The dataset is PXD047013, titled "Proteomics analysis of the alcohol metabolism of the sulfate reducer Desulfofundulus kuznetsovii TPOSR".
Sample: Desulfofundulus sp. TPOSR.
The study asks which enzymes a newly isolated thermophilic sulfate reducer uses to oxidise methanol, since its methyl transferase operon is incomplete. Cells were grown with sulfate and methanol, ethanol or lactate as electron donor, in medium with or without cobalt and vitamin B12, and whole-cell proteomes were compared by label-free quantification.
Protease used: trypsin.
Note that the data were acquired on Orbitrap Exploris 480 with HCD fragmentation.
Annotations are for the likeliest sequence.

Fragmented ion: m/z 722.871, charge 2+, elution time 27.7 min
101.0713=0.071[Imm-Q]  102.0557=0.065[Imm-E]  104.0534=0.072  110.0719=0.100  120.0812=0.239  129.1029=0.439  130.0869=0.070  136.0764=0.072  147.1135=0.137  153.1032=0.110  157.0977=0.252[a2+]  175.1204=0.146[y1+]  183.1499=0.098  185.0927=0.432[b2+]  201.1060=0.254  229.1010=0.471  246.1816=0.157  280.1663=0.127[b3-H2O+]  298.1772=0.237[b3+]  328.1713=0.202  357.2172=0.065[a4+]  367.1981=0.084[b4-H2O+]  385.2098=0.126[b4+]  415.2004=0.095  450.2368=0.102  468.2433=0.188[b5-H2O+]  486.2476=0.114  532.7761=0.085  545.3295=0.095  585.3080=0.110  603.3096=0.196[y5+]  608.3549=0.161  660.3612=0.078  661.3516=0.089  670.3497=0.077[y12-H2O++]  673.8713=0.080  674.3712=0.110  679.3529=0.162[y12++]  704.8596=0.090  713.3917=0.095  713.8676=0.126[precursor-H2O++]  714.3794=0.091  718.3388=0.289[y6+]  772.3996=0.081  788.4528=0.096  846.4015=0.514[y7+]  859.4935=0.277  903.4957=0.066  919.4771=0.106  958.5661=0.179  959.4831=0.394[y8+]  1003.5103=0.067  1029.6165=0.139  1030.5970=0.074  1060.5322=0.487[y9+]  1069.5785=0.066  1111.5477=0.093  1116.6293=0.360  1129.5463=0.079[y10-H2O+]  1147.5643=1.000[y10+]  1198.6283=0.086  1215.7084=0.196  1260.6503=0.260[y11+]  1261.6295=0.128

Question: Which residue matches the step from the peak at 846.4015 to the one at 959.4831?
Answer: A difference of 113.0816 is observed; it matches leucine or isoleucine (L/I), residue mass 113.0841.

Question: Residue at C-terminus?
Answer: Arginine (R).

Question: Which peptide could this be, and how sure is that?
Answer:
  SPLSTLQDAEVER | 99%

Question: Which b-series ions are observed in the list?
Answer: b2, b3 and b4.

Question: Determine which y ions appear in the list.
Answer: y1, y5, y6, y7, y8, y9, y10, y11 and y12.

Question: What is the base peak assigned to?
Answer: Assignment for m/z 1147.5643: y10+, i.e. the last 10 residues (STLQDAEVER), charge 1+.

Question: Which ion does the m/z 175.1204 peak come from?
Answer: That peak, m/z 175.1204, is y1+: the last residue (R), charge 1+.